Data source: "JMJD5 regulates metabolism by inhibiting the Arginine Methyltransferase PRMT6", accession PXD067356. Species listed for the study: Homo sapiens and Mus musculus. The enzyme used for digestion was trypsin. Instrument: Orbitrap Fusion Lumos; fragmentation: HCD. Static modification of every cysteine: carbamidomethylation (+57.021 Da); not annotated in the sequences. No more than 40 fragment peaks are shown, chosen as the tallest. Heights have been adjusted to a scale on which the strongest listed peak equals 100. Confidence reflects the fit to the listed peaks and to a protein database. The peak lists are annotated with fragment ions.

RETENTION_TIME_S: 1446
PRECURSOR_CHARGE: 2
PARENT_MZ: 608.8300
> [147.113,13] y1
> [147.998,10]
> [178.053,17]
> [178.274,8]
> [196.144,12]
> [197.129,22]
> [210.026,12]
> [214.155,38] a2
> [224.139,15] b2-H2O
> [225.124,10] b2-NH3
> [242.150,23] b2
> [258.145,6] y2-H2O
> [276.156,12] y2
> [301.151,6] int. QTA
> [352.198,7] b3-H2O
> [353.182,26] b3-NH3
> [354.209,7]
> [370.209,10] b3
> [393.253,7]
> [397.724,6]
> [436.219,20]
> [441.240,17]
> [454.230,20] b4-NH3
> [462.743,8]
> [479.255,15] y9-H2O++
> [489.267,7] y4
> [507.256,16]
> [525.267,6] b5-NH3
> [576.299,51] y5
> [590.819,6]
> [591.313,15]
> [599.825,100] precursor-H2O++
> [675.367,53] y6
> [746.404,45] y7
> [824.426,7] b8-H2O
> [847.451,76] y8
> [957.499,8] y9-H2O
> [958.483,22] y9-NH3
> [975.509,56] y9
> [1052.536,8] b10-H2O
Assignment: QLQTAVSNVEK
Chance of being right: 0.99
Other contenders: none in contention
Modified residues: none
Elemental formula: C51H89N15O19
Matched intensity: 78%
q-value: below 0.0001
Species: Homo sapiens